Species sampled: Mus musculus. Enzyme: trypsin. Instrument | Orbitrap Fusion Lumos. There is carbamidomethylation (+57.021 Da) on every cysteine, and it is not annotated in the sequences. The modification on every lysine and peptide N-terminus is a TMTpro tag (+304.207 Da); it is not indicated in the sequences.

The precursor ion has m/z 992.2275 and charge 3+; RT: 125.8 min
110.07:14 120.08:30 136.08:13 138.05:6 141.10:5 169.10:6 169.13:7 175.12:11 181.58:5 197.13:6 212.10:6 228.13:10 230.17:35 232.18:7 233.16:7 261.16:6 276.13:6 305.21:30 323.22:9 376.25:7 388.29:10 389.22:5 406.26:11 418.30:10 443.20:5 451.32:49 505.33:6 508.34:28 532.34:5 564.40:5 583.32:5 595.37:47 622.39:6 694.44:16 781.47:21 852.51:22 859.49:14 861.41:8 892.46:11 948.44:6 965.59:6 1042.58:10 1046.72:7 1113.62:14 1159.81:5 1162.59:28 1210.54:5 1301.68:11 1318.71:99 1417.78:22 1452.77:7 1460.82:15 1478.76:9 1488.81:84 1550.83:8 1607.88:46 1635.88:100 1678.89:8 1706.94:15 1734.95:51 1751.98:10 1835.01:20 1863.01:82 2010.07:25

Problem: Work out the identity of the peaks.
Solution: 451.32 y1 +K; 508.34 y2 +G; 595.37 y3 +S; 694.44 y4 +V; 781.47 y5 +S; 852.51 y6 +A; 965.59 y7 +L; 406.26 b1 +T; 505.33 b2 +V; 1318.71 b9; 1417.78 b10 +V; 1488.81 b11 +A; 1635.88 b12 +F; 1734.95 b13 +V; 1863.01 b14 +Q; 2010.07 b15 +F; 859.49 b5-NH3; 1301.68 b9-NH3; 1460.82 a11; 1607.88 a12; 1706.94 a13; 1835.01 a14; 169.13 int. PV-CO; 197.13 int. PV; 228.13 int. VQ; 233.16 int. FL-CO; 261.16 int. FL; 276.13 int. QF; 389.22 int. QFL; 443.20 int. PVMD; 120.08 immonium F; 305.21 intact tag

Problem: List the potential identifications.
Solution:
- TVTNRPVMDVAFVQFLASVSGK (prob. 99%)

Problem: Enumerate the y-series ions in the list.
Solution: y1, y2, y3, y4, y5, y6 and y7.

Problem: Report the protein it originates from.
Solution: BOS complex subunit NOMO1 (Nomo1, Q6GQT9), residues 479 to 500.

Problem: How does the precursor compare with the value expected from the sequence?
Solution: m/z calculated: 992.2275. Resulting error: 0.0 ppm.

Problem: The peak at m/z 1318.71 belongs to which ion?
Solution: The peak at m/z 1318.71 comes from b9, that is, the first 9 residues (TVTNRPVMD), charge 1+.